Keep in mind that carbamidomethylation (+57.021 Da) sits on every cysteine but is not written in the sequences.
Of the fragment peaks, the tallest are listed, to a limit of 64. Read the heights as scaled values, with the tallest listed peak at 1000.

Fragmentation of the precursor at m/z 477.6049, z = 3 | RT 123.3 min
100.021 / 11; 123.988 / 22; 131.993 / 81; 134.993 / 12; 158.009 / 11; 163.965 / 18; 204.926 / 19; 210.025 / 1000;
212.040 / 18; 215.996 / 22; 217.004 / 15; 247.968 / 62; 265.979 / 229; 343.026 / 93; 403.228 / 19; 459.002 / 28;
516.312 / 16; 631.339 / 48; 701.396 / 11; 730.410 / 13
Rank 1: TKAWTLVDIVER (prob. 90%)
Molecular formula: C65H107N17O19
Calculated monoisotopic mass: 1429.7929 Da
Error: -0.0 ppm
Matched intensity: 6%
Bond coverage: 4 of 11
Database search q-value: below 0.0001
Species: Pseudomonas aeruginosa
Interpreted peaks: 403.228: y3+; 516.312: y4+; 631.339: y5+; 701.396: b6+; 730.410: y6+

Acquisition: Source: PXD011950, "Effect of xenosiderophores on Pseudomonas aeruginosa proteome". Species: Pseudomonas aeruginosa PAO1. The protease used was trypsin. The experiment used Q Exactive as its mass spectrometer.